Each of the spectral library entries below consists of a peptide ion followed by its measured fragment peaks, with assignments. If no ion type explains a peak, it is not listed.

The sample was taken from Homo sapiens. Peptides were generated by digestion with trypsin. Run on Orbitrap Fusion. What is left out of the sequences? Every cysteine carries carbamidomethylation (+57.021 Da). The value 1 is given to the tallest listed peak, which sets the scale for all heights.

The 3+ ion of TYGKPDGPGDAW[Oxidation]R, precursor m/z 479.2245
136.076 , 0.323 (immonium Y);
158.092 , 0.044 (y1-NH3);
175.119 , 0.188 (y1);
185.092 , 0.066 (internal PD-CO);
186.124 , 0.314 (internal GK);
213.087 , 0.113 (internal PD);
237.123 , 1.000 (a2);
270.108 , 0.124 (internal PDG);
359.182 , 0.144 (y2-H2O);
377.193 , 0.053 (y2);
387.682 , 0.053 (y7 2+);
448.229 , 0.282 (y3);
484.715 , 0.071 (y9-H2O 2+);
485.218 , 0.080 (y9-H2O 2+ isotope);
493.720 , 0.213 (y9 2+);
539.210 , 0.059 (internal PDGPGD);
563.260 , 0.041 (y4);
586.282 , 0.041 (y11 2+);
620.277 , 0.210 (y5);
717.330 , 0.177 (y6);
774.353 , 0.621 (y7);
889.379 , 0.189 (y8);
968.420 , 0.046 (y9-H2O);
986.433 , 0.472 (y9)
Confidence in the match: 0.90

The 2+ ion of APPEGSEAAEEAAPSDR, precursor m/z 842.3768
141.102 , 0.448 (a2);
169.097 , 0.231 (b2);
175.119 , 0.208 (y1);
195.112 , 0.035 (internal PP);
199.107 , 0.086 (internal PE-CO);
227.102 , 0.035 (internal PE);
284.124 , 0.031 (internal PEG);
324.155 , 0.076 (internal PPE);
371.156 , 0.028 (internal PEGS);
452.213 , 0.020 (b5);
457.203 , 0.062 (y4-NH3);
468.208 , 0.029 (internal PPEGS);
474.230 , 0.235 (y4);
545.268 , 0.107 (y5);
597.252 , 0.035 (internal PPEGSE);
616.304 , 0.102 (y6);
668.285 , 0.051 (b7);
745.348 , 0.143 (y7);
758.331 , 0.161 (y15 2+);
797.851 , 0.086 (y16-H2O 2+);
806.856 , 1.000 (y16 2+);
874.386 , 0.112 (y8);
945.426 , 0.192 (y9);
1016.464 , 0.235 (y10);
1139.489 , 0.025 (b12);
1145.507 , 0.082 (y11);
1232.530 , 0.122 (y12);
1289.560 , 0.310 (y13);
1418.600 , 0.131 (y14);
1515.651 , 0.682 (y15)
Confidence in the match: 0.99

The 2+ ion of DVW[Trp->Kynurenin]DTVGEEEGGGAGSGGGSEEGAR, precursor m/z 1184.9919
175.119 , 0.280 (y1);
187.073 , 0.065 (internal GE);
187.108 , 0.936 (a2);
215.102 , 0.591 (b2);
290.149 , 0.075 (internal VW[Trp->Kynurenin]);
303.176 , 0.438 (y3);
306.108 , 0.376 (internal W[Trp->Kynurenin]D);
316.112 , 0.090 (internal GEE);
389.145 , 0.506 (internal W[Trp->Kynurenin]DT-H2O);
405.175 , 0.080 (b3);
407.155 , 0.142 (internal W[Trp->Kynurenin]DT);
432.220 , 0.365 (y4);
502.191 , 0.091 (b4-H2O);
520.205 , 0.089 (b4);
603.239 , 0.391 (b5-H2O);
621.250 , 0.262 (b5);
705.314 , 0.269 (y7);
762.336 , 0.138 (y8);
819.359 , 0.572 (y9);
906.390 , 0.211 (b8);
963.409 , 0.776 (y11);
1034.445 , 0.287 (y12);
1091.461 , 0.381 (y13);
1148.491 , 0.308 (y14);
1205.513 , 1.000 (y15);
1334.555 , 0.340 (y16);
1463.591 , 0.329 (b15);
1649.653 , 0.337 (y19)
Confidence in the match: 0.90